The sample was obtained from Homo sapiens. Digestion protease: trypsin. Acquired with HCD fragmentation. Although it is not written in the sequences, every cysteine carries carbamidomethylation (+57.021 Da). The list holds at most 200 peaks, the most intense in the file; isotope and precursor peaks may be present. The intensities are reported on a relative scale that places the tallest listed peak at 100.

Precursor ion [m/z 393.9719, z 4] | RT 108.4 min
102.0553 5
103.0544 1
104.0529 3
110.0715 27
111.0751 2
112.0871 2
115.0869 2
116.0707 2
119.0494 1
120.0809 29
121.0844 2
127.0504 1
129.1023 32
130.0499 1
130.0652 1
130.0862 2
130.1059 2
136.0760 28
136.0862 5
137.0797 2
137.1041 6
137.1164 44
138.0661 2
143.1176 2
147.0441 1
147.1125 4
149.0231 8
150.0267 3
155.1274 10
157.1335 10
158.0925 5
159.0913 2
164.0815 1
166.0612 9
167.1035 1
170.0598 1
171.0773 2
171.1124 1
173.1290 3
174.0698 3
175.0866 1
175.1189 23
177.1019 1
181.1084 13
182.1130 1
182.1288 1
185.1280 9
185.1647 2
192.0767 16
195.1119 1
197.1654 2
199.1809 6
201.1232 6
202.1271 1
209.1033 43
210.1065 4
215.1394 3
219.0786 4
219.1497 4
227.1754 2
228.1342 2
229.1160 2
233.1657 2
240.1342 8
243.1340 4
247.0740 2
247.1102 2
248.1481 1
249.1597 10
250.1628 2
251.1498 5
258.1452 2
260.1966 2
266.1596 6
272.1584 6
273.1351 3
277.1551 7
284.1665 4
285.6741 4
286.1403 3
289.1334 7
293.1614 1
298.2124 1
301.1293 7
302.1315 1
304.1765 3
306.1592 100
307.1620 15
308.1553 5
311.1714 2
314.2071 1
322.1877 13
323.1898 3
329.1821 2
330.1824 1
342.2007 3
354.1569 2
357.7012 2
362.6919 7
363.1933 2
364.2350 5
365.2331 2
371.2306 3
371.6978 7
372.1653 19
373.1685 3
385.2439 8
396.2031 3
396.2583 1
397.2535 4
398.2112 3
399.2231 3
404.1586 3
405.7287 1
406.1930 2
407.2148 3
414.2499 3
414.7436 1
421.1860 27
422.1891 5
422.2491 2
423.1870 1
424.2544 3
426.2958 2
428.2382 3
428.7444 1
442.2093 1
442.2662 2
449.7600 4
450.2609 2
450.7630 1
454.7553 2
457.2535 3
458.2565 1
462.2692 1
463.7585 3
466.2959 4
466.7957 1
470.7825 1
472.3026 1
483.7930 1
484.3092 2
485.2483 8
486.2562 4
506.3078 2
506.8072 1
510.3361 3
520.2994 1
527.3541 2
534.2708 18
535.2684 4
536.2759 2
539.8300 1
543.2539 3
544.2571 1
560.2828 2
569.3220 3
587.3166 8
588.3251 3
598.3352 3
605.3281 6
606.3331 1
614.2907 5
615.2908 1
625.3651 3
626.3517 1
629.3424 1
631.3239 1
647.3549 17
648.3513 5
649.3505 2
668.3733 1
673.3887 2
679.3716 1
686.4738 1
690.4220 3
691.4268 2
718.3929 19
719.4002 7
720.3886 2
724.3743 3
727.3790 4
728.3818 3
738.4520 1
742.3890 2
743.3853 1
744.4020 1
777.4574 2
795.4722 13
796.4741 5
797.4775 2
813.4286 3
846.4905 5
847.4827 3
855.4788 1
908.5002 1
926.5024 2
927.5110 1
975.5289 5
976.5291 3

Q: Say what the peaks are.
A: y1 +R (175.12), y2 +M (306.16), y3 +D (421.19), y4 +L (534.27), y5 +L (647.35), y6 +A (718.39), y7 +K (846.49), y8 +E (975.53), b2 +LA (185.13), b3 +H (322.19), b4 +Y (485.25), b5 +L (598.34), b6 +E (727.38), b7 +K (855.48), b7++ (428.24), b8 +A (926.50), b8++ (463.76), b9++ +L (520.30), y1-NH3 (158.09), y2-NH3 (289.13), y3-NH3 (404.16), y5-H2O (629.34), y7-H2O++ (414.74), b3-H2O (304.18), b8-H2O (908.50), b8-H2O++ (454.76), a2 (157.13), a4 (457.25), internal AH-CO (181.11), internal LL-CO (199.18), internal LD-CO (201.12), internal AH (209.10), internal LE-CO (215.14), internal DM-CO (219.08), internal LL (227.18), internal LD (229.12), internal EK-H2O (240.13), internal LE (243.13), internal DM (247.07), internal YL-CO (249.16), internal EK (258.15), internal HY-CO (273.14), internal YL (277.16), internal ALL (298.21), internal HY (301.13), internal EKA-H2O (311.17), internal EKA (329.18), internal LLD (342.20), internal LEK (371.23), internal AHY (372.17), internal LEKA (442.27), internal HYLE (543.25), E immonium (102.06), M immonium (104.05), H immonium (110.07), R-NH3 immonium (112.09), Y immonium (136.08), H immonium iso1 (111.08), Y immonium iso1 (137.08), internal AH-CO iso1 (182.11), internal LD-CO iso1 (202.13), internal AH iso1 (210.11), internal YL-CO iso1 (250.16), internal HY iso1 (302.13), y2 iso1 (307.16), b3 iso1 (323.19), internal EKA iso1 (330.18), internal AHY iso1 (373.17), y3 iso1 (422.19), a4 iso1 (458.26), b4 iso1 (486.26), internal HYLE iso1 (544.26), y6 iso1 (719.40), b6 iso1 (728.38), b8 iso1 (927.51), y8 iso1 (976.53)

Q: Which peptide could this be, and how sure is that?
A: LAHYLEKALLDMR
ID confidence: 99%
Other possibilities: none found

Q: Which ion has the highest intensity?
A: The peak at m/z 306.1592 is y2: the last 2 residues (MR), charge 1+.

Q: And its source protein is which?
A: Carnitine O-acetyltransferase (CRAT, P43155), residues 603 to 615.

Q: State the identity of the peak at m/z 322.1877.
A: The m/z 322.1877 peak is b3, meaning the first 3 residues (LAH), charge 1+.

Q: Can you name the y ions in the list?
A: y1, y2, y3, y4, y5, y6, y7 and y8.